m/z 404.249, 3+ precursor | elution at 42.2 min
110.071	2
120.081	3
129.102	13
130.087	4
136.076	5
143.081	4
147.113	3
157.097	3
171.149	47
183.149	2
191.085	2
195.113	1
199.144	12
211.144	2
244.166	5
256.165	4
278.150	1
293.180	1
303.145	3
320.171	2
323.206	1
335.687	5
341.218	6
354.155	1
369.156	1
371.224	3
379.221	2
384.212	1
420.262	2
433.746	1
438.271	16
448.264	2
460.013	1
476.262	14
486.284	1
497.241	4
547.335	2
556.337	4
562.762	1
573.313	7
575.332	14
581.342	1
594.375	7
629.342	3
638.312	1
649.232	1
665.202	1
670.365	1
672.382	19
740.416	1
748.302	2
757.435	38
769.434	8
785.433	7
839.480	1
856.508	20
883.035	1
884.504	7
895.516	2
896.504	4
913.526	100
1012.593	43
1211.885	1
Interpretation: VVVGVYRPPPK - 99%
Mods: none
Chemical formula: C58H95N15O13
Theoretical neutral mass: 1209.7234 Da
Matched intensity: 75%
Cleavages seen: 10 of 10
Protein match: rRNA 2'-O-methyltransferase fibrillarin (FBL, P22087)
Order not fixed by the main ion series: none
Peak identities:
ion	m/z
y8	913.526
a2	171.149
y9	1012.593
y6	757.435
y7	856.508
y4	438.271
int GVYR	476.262
y1-H2O	129.102
b2	199.144
y5	594.375
y3	341.218
Imm-Y	136.076
y2	244.166
y10++	556.337
int VVG	256.165
y8-NH3	896.504
y1-NH3	130.087
int VG	157.097
y1	147.113
y10+++	371.224
int YR	320.171
y4-H2O	420.262
y6++	379.221
int RPPP	448.264
y6-NH3	740.416
int PP	195.113
y7-NH3	839.480
y3-H2O	323.206

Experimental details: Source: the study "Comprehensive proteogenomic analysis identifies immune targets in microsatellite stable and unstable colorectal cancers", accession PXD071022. Origin (species): Homo sapiens. Conditions of this sample: material: primary tumor tissue (colon); clinical group: colorectal adenocarcinoma; extract: HLA class I peptides (W6/32 immunoprecipitation). Protease digestion: not performed. Tandem mass spectra were obtained on Orbitrap Ascend.